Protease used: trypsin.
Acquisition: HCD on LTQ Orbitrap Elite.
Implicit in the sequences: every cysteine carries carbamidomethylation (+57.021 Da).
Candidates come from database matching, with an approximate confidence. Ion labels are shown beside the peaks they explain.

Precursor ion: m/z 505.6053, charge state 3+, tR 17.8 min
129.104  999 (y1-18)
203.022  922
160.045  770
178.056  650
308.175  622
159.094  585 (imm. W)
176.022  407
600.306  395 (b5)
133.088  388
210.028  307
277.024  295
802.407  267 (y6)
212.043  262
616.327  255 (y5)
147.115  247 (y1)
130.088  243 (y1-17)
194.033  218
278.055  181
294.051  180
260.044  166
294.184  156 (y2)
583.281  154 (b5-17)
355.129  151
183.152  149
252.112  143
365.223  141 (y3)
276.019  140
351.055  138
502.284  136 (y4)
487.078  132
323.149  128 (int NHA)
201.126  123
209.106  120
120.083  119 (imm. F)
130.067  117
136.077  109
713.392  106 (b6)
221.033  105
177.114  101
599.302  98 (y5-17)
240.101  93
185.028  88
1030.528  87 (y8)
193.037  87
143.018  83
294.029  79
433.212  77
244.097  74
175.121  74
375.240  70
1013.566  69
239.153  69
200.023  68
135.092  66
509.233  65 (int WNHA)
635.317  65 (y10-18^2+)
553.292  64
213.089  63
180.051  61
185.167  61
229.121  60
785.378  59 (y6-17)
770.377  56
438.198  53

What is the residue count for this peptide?
12 amino acid residues.

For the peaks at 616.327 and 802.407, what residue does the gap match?
The spacing comes out at 186.080. That corresponds to tryptophan (W), residue mass 186.079.

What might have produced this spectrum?
KVEQDLWNHAFK
Assignment confidence: 0.90

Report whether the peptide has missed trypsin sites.
Yes, 1: after K1.